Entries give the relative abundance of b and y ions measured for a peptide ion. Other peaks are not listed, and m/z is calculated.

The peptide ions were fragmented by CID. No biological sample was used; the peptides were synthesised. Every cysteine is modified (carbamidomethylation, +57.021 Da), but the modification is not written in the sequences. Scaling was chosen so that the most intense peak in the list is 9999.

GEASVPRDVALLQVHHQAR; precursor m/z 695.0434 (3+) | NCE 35
<peaks>
x=246.156 y=413 [y2]
x=256.140 y=315 [y4²⁺]
x=258.108 y=414 [b3]
x=324.670 y=1350 [y5²⁺]
x=345.140 y=272 [b4]
x=349.185 y=59 [b7²⁺]
x=374.204 y=2572 [y6²⁺]
x=374.215 y=2572 [y3]
x=406.698 y=166 [b8²⁺]
x=438.233 y=468 [y7²⁺]
x=444.209 y=402 [b5]
x=456.233 y=13 [b9²⁺]
x=494.775 y=1449 [y8²⁺]
x=511.274 y=8748 [y4]
x=541.262 y=84 [b6]
x=548.293 y=796 [b11²⁺]
x=551.317 y=469 [y9²⁺]
x=586.836 y=459 [y10²⁺]
x=604.835 y=449 [b12²⁺]
x=636.370 y=1425 [y11²⁺]
x=648.332 y=9999 [y5]
x=668.865 y=1143 [b13²⁺]
x=718.399 y=861 [b14²⁺]
x=747.401 y=4443 [y6]
x=786.928 y=2790 [b15²⁺]
x=812.390 y=1951 [b8]
x=820.461 y=2721 [y14²⁺]
x=855.458 y=2097 [b16²⁺]
x=869.995 y=574 [y15²⁺]
x=875.459 y=4076 [y7]
x=911.458 y=746 [b9]
x=919.487 y=1853 [b17²⁺]
x=949.029 y=1847 [y17²⁺]
x=955.006 y=858 [b18²⁺]
x=982.495 y=1851 [b10]
x=988.544 y=1112 [y8]
x=1095.579 y=3611 [b11]
x=1101.628 y=237 [y9]
x=1172.665 y=100 [y10]
x=1208.663 y=1855 [b12]
x=1271.733 y=17 [y11]
x=1336.722 y=841 [b13]
x=1386.760 y=16 [y12]
x=1435.790 y=1796 [b14]
x=1572.849 y=133 [b15]
</peaks>

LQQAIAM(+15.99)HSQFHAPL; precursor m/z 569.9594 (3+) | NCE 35
<peaks>
x=219.129 y=8 [y4²⁺]
x=229.155 y=715 [y2]
x=242.150 y=1055 [b2]
x=292.663 y=12 [y5²⁺]
x=300.192 y=120 [y3]
x=370.208 y=281 [b3]
x=400.208 y=28 [y7²⁺]
x=437.251 y=81 [y4]
x=441.246 y=220 [b4]
x=455.234 y=81 [b8²⁺]
x=468.738 y=79 [y8²⁺]
x=498.750 y=76 [b9²⁺]
x=542.256 y=329 [y9²⁺]
x=554.330 y=280 [b5]
x=562.779 y=41 [b10²⁺]
x=577.774 y=640 [y10²⁺]
x=584.319 y=113 [y5]
x=625.367 y=78 [b6]
x=634.316 y=1067 [y11²⁺]
x=636.314 y=52 [b11²⁺]
x=669.835 y=2527 [y12²⁺]
x=704.843 y=548 [b12²⁺]
x=712.378 y=74 [y6]
x=733.864 y=9999 [y13²⁺]
x=740.362 y=2607 [b13²⁺]
x=772.402 y=36 [b7]
x=788.888 y=27 [b14²⁺]
x=797.893 y=302 [y14²⁺]
x=799.410 y=106 [y7]
x=909.461 y=13 [b8]
x=936.469 y=68 [y8]
x=996.493 y=6 [b9]
x=1083.504 y=10 [y9]
x=1124.552 y=7 [b10]
x=1154.541 y=18 [y10]
x=1267.625 y=1 [y11]
x=1271.620 y=11 [b11]
x=1338.662 y=2 [y12]
x=1408.679 y=1 [b12]
</peaks>

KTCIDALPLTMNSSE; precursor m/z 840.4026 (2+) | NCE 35
<peaks>
x=235.092 y=11 [y2]
x=322.124 y=74 [y3]
x=390.181 y=32 [b3]
x=436.167 y=290 [y4]
x=450.236 y=6 [b8²⁺]
x=503.265 y=268 [b4]
x=506.778 y=41 [b9²⁺]
x=557.302 y=151 [b10²⁺]
x=567.208 y=461 [y5]
x=618.292 y=258 [b5]
x=622.823 y=34 [b11²⁺]
x=668.256 y=978 [y6]
x=679.844 y=228 [b12²⁺]
x=689.329 y=809 [b6]
x=723.360 y=714 [b13²⁺]
x=766.876 y=959 [b14²⁺]
x=781.340 y=142 [y7]
x=802.413 y=9999 [b7]
x=878.392 y=9389 [y8]
x=899.466 y=134 [b8]
x=991.477 y=811 [y9]
x=1012.550 y=1377 [b9]
x=1062.514 y=240 [y10]
x=1113.597 y=914 [b10]
x=1177.541 y=319 [y11]
x=1244.638 y=943 [b11]
x=1290.625 y=47 [y12]
x=1358.681 y=293 [b12]
x=1445.713 y=97 [b13]
x=1450.655 y=44 [y13]
x=1551.703 y=6 [y14]
</peaks>

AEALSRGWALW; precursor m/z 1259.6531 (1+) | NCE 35
<peaks>
x=385.208 y=55 [b4]
x=389.218 y=32 [y3]
x=472.240 y=132 [b5]
x=575.298 y=58 [y4]
x=628.341 y=1446 [b6]
x=632.319 y=170 [y5]
x=685.363 y=306 [b7]
x=788.420 y=377 [y6]
x=871.442 y=448 [b8]
x=875.452 y=495 [y7]
x=942.479 y=1285 [b9]
x=988.536 y=351 [y8]
x=1055.563 y=3803 [b10]
x=1059.573 y=9999 [y9]
x=1188.616 y=108 [y10]
</peaks>

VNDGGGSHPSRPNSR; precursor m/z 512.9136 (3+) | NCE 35
<peaks>
x=214.119 y=754 [b2]
x=262.151 y=80 [y2]
x=315.178 y=45 [y5²⁺]
x=329.146 y=520 [b3]
x=386.167 y=130 [b4]
x=407.220 y=1382 [y7²⁺]
x=443.188 y=160 [b5]
x=473.247 y=151 [y4]
x=475.749 y=475 [y8²⁺]
x=532.747 y=95 [b11²⁺]
x=547.776 y=651 [y10²⁺]
x=576.287 y=1189 [y11²⁺]
x=604.798 y=3520 [y12²⁺]
x=662.311 y=9999 [y13²⁺]
x=719.333 y=2954 [y14²⁺]
</peaks>

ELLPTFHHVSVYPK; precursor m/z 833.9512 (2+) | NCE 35
<peaks>
x=243.134 y=203 [b2]
x=244.166 y=481 [y2]
x=356.218 y=244 [b3]
x=407.229 y=1114 [y3]
x=415.232 y=137 [y7²⁺]
x=453.271 y=71 [b4]
x=488.256 y=127 [b8²⁺]
x=506.297 y=274 [y4]
x=554.318 y=268 [b5]
x=557.296 y=337 [y9²⁺]
x=581.306 y=611 [b10²⁺]
x=593.329 y=1021 [y5]
x=607.819 y=423 [y10²⁺]
x=630.840 y=299 [b11²⁺]
x=656.346 y=9999 [y11²⁺]
x=692.398 y=607 [y6]
x=701.387 y=538 [b6]
x=712.888 y=2666 [y12²⁺]
x=760.898 y=637 [b13²⁺]
x=769.430 y=1742 [y13²⁺]
x=838.446 y=95 [b7]
x=966.516 y=1726 [y8]
x=975.505 y=295 [b8]
x=1074.573 y=636 [b9]
x=1113.584 y=536 [y9]
x=1161.605 y=116 [b10]
x=1214.632 y=434 [y10]
x=1260.674 y=770 [b11]
x=1311.684 y=2387 [y11]
x=1423.737 y=1837 [b12]
x=1424.769 y=1135 [y12]
x=1520.790 y=51 [b13]
x=1537.853 y=70 [y13]
</peaks>

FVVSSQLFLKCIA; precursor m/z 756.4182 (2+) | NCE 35
<peaks>
x=247.144 y=258 [b2]
x=346.213 y=295 [b3]
x=363.170 y=989 [y3]
x=376.212 y=2 [y6²⁺]
x=433.245 y=175 [b4]
x=491.265 y=2663 [y4]
x=496.784 y=3 [y8²⁺]
x=520.277 y=128 [b5]
x=540.299 y=56 [y9²⁺]
x=575.337 y=895 [b10²⁺]
x=583.816 y=1775 [y10²⁺]
x=604.349 y=1179 [y5]
x=633.350 y=1198 [y11²⁺]
x=648.335 y=1484 [b6]
x=655.352 y=9999 [b11²⁺]
x=711.894 y=8114 [b12²⁺]
x=761.419 y=360 [b7]
x=864.501 y=631 [y7]
x=908.488 y=1242 [b8]
x=992.560 y=305 [y8]
x=1021.572 y=3227 [b9]
x=1079.592 y=386 [y9]
x=1149.667 y=2411 [b10]
x=1166.624 y=754 [y10]
x=1265.692 y=353 [y11]
x=1309.697 y=2369 [b11]
x=1364.761 y=8 [y12]
x=1422.781 y=6 [b12]
</peaks>

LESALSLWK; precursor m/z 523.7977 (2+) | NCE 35
<peaks>
x=147.113 y=4 [y1]
x=243.134 y=3147 [b2]
x=323.700 y=14 [y5²⁺]
x=330.166 y=341 [b3]
x=333.192 y=457 [y2]
x=359.218 y=3 [y6²⁺]
x=401.203 y=226 [b4]
x=402.734 y=97 [y7²⁺]
x=446.276 y=253 [y3]
x=467.256 y=52 [y8²⁺]
x=533.308 y=1294 [y4]
x=601.319 y=85 [b6]
x=646.392 y=896 [y5]
x=714.403 y=192 [b7]
x=717.429 y=699 [y6]
x=804.461 y=9999 [y7]
x=900.483 y=360 [b8]
x=933.504 y=385 [y8]
</peaks>

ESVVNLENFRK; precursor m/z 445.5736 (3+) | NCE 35
<peaks>
x=147.113 y=22 [y1]
x=217.082 y=43 [b2]
x=225.645 y=20 [y3²⁺]
x=282.666 y=275 [y4²⁺]
x=303.214 y=8 [y2]
x=316.150 y=9 [b3]
x=347.188 y=1000 [y5²⁺]
x=403.730 y=3549 [y6²⁺]
x=450.282 y=14 [y3]
x=460.751 y=9999 [y7²⁺]
x=510.285 y=4936 [y8²⁺]
x=529.262 y=18 [b5]
x=559.819 y=1282 [y9²⁺]
x=564.325 y=59 [y4]
x=594.804 y=27 [b10²⁺]
x=603.336 y=93 [y10²⁺]
x=642.346 y=8 [b6]
x=693.368 y=2 [y5]
x=771.388 y=6 [b7]
</peaks>

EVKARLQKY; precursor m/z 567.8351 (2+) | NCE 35
<peaks>
x=182.081 y=265 [y1]
x=229.118 y=263 [b2]
x=310.176 y=1743 [y2]
x=389.732 y=86 [y6²⁺]
x=413.251 y=1105 [b7²⁺]
x=428.250 y=246 [b4]
x=438.235 y=213 [y3]
x=453.780 y=4609 [y7²⁺]
x=477.298 y=9999 [b8²⁺]
x=503.314 y=5829 [y8²⁺]
x=551.319 y=678 [y4]
x=584.352 y=276 [b5]
x=697.436 y=531 [b6]
x=707.420 y=710 [y5]
x=778.457 y=1791 [y6]
x=825.494 y=2257 [b7]
x=906.552 y=857 [y7]
x=953.589 y=230 [b8]
</peaks>

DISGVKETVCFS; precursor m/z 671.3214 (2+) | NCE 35
<peaks>
x=229.118 y=467 [b2]
x=253.118 y=3078 [y2]
x=316.150 y=448 [b3]
x=365.193 y=90 [b7²⁺]
x=373.172 y=446 [b4]
x=413.149 y=5971 [y3]
x=465.251 y=152 [b9²⁺]
x=472.240 y=2673 [b5]
x=485.239 y=233 [y8²⁺]
x=512.217 y=2749 [y4]
x=545.266 y=1550 [b10²⁺]
x=557.266 y=4255 [y10²⁺]
x=600.335 y=940 [b6]
x=613.265 y=2164 [y5]
x=618.800 y=8290 [b11²⁺]
x=729.378 y=713 [b7]
x=742.308 y=863 [y6]
x=830.425 y=3842 [b8]
x=870.403 y=3420 [y7]
x=929.494 y=9999 [b9]
x=969.471 y=463 [y8]
x=1026.492 y=848 [y9]
x=1089.525 y=9486 [b10]
x=1113.525 y=1919 [y10]
x=1226.609 y=4 [y11]
x=1236.593 y=120 [b11]
</peaks>